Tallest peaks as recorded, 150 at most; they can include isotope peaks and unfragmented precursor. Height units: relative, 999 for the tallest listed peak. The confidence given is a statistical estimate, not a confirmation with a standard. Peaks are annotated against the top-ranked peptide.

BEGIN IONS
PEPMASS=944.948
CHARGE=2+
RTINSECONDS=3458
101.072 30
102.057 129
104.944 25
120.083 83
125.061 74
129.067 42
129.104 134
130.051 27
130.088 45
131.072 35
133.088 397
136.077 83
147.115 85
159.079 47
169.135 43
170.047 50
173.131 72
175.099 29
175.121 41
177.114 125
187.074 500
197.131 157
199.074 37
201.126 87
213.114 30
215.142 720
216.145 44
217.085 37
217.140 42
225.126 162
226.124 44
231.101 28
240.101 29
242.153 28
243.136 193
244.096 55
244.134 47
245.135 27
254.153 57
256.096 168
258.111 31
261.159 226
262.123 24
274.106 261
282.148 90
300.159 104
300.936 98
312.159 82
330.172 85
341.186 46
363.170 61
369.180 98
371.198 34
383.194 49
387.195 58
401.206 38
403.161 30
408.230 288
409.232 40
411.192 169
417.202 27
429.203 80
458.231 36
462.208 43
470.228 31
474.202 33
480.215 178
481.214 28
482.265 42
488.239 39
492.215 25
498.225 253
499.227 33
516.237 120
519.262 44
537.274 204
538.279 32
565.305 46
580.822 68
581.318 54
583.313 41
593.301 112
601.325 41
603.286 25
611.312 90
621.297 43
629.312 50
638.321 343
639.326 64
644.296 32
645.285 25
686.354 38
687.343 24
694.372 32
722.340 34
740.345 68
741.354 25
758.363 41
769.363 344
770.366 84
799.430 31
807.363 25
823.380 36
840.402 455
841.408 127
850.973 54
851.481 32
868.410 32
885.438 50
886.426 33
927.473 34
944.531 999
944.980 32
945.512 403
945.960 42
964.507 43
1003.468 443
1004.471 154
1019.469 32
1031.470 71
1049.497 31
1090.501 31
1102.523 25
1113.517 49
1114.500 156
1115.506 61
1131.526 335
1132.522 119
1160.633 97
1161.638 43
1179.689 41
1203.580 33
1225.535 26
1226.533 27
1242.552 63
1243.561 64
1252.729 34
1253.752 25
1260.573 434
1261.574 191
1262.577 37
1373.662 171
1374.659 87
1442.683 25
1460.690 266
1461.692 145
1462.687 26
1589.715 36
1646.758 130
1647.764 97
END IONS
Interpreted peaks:
147.115 → y1
261.159 → y2
408.230 → y3
537.274 → y4
638.321 → y5
769.363 → y6
840.402 → y7
1003.468 → y8
1131.526 → y9
1260.573 → y10
1373.662 → y11
1460.690 → y12
1646.758 → y14
243.136 → b2
300.159 → b3
429.203 → b4
516.237 → b5
758.363 → b7
886.426 → b8
1049.497 → b9
129.104 → y1-18
130.088 → y1-17
244.134 → y2-17
519.262 → y4-18
621.297 → y5-17
823.380 → y7-17
1113.517 → y9-18
1114.500 → y9-17
1242.552 → y10-18
1442.683 → y12-18
722.340 → y12-17^2
225.126 → b2-18
282.148 → b3-18
411.192 → b4-18
498.225 → b5-18
611.312 → b6-18
868.410 → b8-18
1102.523 → b10-18
102.057 → a1
215.142 → a2
401.206 → a4
488.239 → a5
159.079 → internal-GE-28
173.131 → internal-SL-28
187.074 → internal-GE
199.074 → internal-ES-18
201.126 → internal-SL
217.085 → internal-ES
231.101 → internal-TE
240.101 → internal-EQ-18
256.096 → internal-GES-18
258.111 → internal-EQ
262.123 → internal-FN
274.106 → internal-GES
312.159 → internal-ESL-18
330.172 → internal-ESL
363.170 → internal-QYA
371.198 → internal-LEQ
387.195 → internal-IGES
458.231 → internal-SLEQ
492.215 → internal-EQYA
101.072 → immonium Q
120.083 → immonium F
136.077 → immonium Y
216.145 → a2+i
409.232 → y3+i
499.227 → b5-18+i
538.279 → y4+i
639.326 → y5+i
770.366 → y6+i
841.408 → y7+i
1004.471 → y8+i
1115.506 → y9-17+i
1132.522 → y9+i
1243.561 → y10-18+i
1261.574 → y10+i
1262.577 → y10+2i
1374.659 → y11+i
1461.692 → y12+i
1462.687 → y12+2i
1647.764 → y14+i
Proposed peptide: EIGESLEQYAMTEFNK 0.99
Modifications: none
Chemical formula: C82H125N19O30S
Theoretical neutral mass: 1887.8560 Da
Intensity explained: 67%
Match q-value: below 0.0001
Observed mass: 1887.881 Da

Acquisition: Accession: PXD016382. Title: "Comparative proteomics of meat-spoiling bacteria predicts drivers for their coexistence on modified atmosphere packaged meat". The enzyme used for digestion was trypsin. The spectra come from Q Exactive HF-X, and fragmentation was by HCD.